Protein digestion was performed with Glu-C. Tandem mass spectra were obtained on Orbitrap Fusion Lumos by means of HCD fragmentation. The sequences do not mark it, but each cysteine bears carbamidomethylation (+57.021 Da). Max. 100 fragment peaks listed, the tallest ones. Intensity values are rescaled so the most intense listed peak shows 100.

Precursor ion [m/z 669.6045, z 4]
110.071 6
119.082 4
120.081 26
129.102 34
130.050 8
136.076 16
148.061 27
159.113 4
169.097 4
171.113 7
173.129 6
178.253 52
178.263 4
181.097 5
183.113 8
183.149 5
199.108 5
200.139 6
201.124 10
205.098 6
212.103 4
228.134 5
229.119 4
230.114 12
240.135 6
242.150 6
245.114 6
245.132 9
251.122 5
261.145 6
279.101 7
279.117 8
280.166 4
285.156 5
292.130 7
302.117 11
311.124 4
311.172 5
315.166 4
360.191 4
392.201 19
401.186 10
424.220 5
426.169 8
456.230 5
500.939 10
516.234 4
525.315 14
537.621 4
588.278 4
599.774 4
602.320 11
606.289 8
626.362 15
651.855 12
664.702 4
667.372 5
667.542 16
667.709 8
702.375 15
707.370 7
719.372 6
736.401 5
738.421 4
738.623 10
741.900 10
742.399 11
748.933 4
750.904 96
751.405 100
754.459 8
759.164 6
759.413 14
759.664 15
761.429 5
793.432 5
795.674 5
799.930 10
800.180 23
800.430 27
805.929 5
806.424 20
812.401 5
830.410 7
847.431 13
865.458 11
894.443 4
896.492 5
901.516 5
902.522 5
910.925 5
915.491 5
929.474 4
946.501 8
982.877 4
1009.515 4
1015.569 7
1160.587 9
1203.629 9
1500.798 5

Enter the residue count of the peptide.
25 residues.

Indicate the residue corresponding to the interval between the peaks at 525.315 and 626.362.
The gap comes to 101.047. The residue that fits is threonine (T), residue mass 101.048.

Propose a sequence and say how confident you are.
FGSLSNLQVTQPTVGMNFKTPRGPV, 99%

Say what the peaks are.
525.315: y5
626.362: y6
754.459: y7
1015.569: y9
1203.629: y11
602.320: y11++
651.855: y12++
702.375: y13++
1500.798: y14
750.904: y14++
500.939: y14+++
865.458: y16++
205.098: b2
292.130: b3
606.289: b6
719.372: b7
847.431: b8
946.501: b9
741.900: y14-H2O++
805.929: y15-H2O++
806.424: y15-NH3++
588.278: b6-H2O
830.410: b8-NH3
929.474: b9-NH3
315.166: internal-LSN
120.081: immonium F
742.399: y14-H2O++ isotope
751.405: y14++ isotope

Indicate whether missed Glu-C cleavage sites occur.
No.

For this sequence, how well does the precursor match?
Theoretical m/z 669.6048; mass error -0.5 ppm.